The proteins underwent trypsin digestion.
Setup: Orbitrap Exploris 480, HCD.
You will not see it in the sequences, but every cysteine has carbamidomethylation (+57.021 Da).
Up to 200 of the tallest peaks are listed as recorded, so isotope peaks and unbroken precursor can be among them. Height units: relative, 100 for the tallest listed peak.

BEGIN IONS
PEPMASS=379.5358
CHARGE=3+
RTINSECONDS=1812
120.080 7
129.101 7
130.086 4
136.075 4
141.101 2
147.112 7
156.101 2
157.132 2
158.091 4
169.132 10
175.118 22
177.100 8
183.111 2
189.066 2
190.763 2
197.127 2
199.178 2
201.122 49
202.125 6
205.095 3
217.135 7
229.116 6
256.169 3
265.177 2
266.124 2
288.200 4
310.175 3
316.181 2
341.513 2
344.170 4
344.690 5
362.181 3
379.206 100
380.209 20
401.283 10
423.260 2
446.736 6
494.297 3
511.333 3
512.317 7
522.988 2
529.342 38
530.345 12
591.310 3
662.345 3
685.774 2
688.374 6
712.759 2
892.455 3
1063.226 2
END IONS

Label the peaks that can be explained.
147.112 y1; 310.175 y2; 423.260 y3; 494.297 y4; 316.181 y5++; 688.374 y6; 344.690 y6++; 892.455 y8; 446.736 y8++; 129.101 y1-H2O; 130.086 y1-NH3; 217.135 a2; 266.124 int. GHA; 379.206 int. GHAI; 120.080 F immonium; 136.075 Y immonium; 380.209 int. GHAI isotope

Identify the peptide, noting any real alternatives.
- IMGFGHAIYK	99%

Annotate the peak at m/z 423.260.
m/z 423.260 is identified as y3, representing the last 3 residues (IYK), charge 1+.

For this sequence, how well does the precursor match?
The calculated value is m/z 379.5356, and the resulting error is +0.6 ppm.